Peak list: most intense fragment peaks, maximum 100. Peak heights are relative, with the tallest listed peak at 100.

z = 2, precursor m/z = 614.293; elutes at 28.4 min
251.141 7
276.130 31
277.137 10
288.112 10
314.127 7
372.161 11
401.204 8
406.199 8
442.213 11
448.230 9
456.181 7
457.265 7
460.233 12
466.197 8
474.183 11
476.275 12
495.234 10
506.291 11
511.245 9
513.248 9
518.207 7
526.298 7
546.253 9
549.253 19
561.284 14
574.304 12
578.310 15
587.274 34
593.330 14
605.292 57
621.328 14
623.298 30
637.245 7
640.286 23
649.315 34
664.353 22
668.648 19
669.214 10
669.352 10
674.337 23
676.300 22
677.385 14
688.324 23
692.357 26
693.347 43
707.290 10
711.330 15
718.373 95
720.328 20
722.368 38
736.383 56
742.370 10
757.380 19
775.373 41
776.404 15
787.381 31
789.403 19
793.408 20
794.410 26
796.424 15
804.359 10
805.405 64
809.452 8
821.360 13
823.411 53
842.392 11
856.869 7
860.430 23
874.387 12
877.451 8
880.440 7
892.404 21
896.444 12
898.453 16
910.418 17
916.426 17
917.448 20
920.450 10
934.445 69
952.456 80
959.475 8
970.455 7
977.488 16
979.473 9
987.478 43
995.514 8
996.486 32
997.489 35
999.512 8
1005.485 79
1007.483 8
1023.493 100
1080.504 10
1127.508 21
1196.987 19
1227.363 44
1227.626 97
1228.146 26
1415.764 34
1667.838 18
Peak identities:
276.13: y2 +AW
605.29: y5 +LSE
896.44: y7 +KY
997.49: y8 +T
460.23: b4
623.30: b5 +Y
736.38: b6 +L
823.41: b7 +S
952.46: b8 +E
1023.49: b9 +A
587.27: y5-H2O
979.47: y8-H2O
314.13: b3-H2O
718.37: b6-H2O
805.41: b7-H2O
934.45: b8-H2O
1005.49: b9-H2O
288.11: int SEA
401.20: int LSEA
506.29: int TKYL
277.14: y2 isotope
Rank 1: ETTKYLSEAW
Est. probability: 99%
Theoretical neutral mass: 1226.5819 Da | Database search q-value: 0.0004 | From protein: Cyclic AMP-responsive element-binding protein 3-like protein 1 (CREB3L1, Q96BA8) | Taxon: Homo sapiens | Observed mass: 1226.571 Da

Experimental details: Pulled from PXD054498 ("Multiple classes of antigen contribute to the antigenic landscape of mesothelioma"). Sample source (organism): Homo sapiens. Sample conditions: material: pleural effusion cells; clinical group: epithelioid malignant pleural mesothelioma; extract: HLA class I peptides (W6/32 immunoprecipitation). Take into account that no protease digestion was applied to these peptides. The instrument was Bruker Daltonics timsTOF series.